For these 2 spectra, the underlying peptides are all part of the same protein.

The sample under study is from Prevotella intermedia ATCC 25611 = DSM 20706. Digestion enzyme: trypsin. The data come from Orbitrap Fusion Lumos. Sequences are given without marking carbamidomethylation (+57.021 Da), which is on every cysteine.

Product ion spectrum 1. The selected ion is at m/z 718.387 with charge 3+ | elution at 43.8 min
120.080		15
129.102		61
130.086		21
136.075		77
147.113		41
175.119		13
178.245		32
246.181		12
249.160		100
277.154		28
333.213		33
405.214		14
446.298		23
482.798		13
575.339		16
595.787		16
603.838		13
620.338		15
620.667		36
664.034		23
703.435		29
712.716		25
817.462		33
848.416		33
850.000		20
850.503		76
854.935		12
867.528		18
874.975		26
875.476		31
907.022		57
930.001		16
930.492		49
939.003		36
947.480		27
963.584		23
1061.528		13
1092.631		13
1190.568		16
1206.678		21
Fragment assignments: y1 +K (147.113); y2 +V (246.181); y3 +S (333.213); y4 +I (446.298); y5 +E (575.339); y6 +K (703.435); y7 +F (850.503); y8 +L (963.584); y9 +E (1092.631); y10 +N (1206.678); y10++ (603.838); y14++ (817.462); y15++ +D (874.975); y16++ +Q (939.003); y17+++ +L (664.034); b2 +YL (277.154); b3 +Q (405.214); b7 (848.416); b8 +V (947.480); b9 +N (1061.528); b10 +E (1190.568); b10++ (595.787); y1-H2O (129.102); y1-NH3 (130.086); y16-H2O++ (930.001); y16-NH3++ (930.492); a2 (249.160); precursor-NH3+++ (712.716); Imm-F (120.080); Imm-Y (136.075); y15++ iso1 (875.476)
Assignment: YLQDKEAVNELFKEISVK
Conf.: 99%

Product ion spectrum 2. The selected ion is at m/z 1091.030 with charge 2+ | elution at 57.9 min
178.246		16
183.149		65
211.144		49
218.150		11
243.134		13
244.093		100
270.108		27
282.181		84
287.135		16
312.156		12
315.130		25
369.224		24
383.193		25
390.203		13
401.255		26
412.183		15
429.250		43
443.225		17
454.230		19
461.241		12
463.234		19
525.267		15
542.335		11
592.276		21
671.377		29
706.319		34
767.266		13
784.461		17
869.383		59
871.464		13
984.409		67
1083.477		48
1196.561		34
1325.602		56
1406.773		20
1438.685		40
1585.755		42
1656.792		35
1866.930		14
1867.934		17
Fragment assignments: y2 +AK (218.150); y4 +NM (463.234); y5 +E (592.276); y6 +N (706.319); y7 +Y (869.383); y8 +D (984.409); y9 +V (1083.477); y10 +L (1196.561); y11 +E (1325.602); y12 +I (1438.685); y13 +F (1585.755); y14 +A (1656.792); y16 +PI (1866.930); b3 +GDA (244.093); b4 +A (315.130); b5 +P (412.183); b6 +I (525.267); a4 (287.135); internal PI-CO (183.149); internal PI (211.144); internal IE (243.134); internal API (282.181); internal FIE (390.203); internal PIAF (429.250); internal AFIE (461.241); internal PIAFI (542.335); internal PIAFIE (671.377); y16 iso1 (1867.934)
Assignment: GDAAPIAFIELVDYNENMAK
Conf.: 99%

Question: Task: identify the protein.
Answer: Large ribosomal subunit protein bL17 (rplQ, A0A2D3L617).

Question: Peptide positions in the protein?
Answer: YLQDKEAVNELFKEISVK (69-86), GDAAPIAFIELVDYNENMAK (105-124).

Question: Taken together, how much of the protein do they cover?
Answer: Of 160 residues, they cover 38 (24%).